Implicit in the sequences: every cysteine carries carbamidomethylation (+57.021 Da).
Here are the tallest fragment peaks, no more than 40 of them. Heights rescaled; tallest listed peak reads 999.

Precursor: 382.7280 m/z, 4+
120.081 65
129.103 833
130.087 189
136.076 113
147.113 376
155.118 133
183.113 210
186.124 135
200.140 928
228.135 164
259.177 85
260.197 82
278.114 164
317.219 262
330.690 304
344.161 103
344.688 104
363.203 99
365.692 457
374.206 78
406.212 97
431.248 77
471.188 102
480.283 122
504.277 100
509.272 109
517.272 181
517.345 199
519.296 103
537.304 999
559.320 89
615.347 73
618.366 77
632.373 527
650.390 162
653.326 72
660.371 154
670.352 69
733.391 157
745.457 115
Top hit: IGKLENQIDTLRK 90%
Molecular formula: C66H118N20O21
Matched intensity: 39%
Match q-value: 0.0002
Protein match: Major antigen-like (LOC116302485, A0A6P8ILG1)
Measured neutral mass: 1526.883 Da
Order not fixed by the main ion series: I1-K3, L4-Q7, T10-R12
Annotation:
120.081 65 none
129.103 833 y1-H2O
130.087 189 y1-NH3
136.076 113 none
147.113 376 y1
155.118 133 none
183.113 210 none
186.124 135 none
200.140 928 y3-NH3++
228.135 164 none
259.177 85 y4++
260.197 82 none
278.114 164 none
317.219 262 none
330.690 304 none
344.161 103 none
344.688 104 none
363.203 99 none
365.692 457 none
374.206 78 none
406.212 97 none
431.248 77 none
471.188 102 none
480.283 122 none
504.277 100 none
509.272 109 none
517.272 181 none
517.345 199 y4
519.296 103 none
537.304 999 none
559.320 89 none
615.347 73 y10++
618.366 77 none
632.373 527 y5
650.390 162 none
653.326 72 none
660.371 154 none
670.352 69 none
733.391 157 none
745.457 115 y6
Further peaks fit a co-eluting peptide: NLGYGLK (2+), giving 228.135 -> b2, 260.197 -> y2, 317.219 -> y3, 480.283 -> y4, 537.304 -> y5, 650.390 -> y6

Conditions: Species: Actinia fragacea. The sample: extract: SDT buffer protein extract, trypsin digest. The protease here was trypsin. Precursors were fragmented using HCD; instrument: Q Exactive HF.